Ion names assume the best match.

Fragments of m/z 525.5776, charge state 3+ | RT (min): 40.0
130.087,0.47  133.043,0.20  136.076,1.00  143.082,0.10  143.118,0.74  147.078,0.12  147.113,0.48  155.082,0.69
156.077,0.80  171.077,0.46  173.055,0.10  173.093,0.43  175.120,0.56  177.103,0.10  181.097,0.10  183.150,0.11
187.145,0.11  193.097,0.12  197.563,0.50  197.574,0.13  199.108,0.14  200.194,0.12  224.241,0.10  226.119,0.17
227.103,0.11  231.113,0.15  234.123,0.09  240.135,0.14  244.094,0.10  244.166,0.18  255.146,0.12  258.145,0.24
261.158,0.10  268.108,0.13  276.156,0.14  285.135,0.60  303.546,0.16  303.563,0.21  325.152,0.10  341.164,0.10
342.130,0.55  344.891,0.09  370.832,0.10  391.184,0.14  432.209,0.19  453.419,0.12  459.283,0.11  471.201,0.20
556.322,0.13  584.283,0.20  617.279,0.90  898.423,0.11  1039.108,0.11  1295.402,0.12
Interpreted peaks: {"130.087": "y_1-NH3", "133.043": "imm(C(cam))", "147.113": "y_1", "258.145": "y_2-H2O", "276.156": "y_2", "285.135": "b_2", "342.130": "internal PED", "391.184": "y_3", "471.201": "b_4", "584.283": "b_5", "617.279": "y_5"}
Putative peptide: FHADIC[Carbamidomethyl]TLPEDEK
Posterior probability: 99%
Calculated monoisotopic mass: 1573.7083 Da
Error: +1.7 ppm
Intensity explained: 30%
Bond coverage: 7 of 12
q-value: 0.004
Protein: Albumin (ALB, P35747)

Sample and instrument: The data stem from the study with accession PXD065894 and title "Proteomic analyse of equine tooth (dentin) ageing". Organism: Equus caballus. Experimental condition: material: dentin. Digested with trypsin. Analysis was carried out on Q Exactive HF.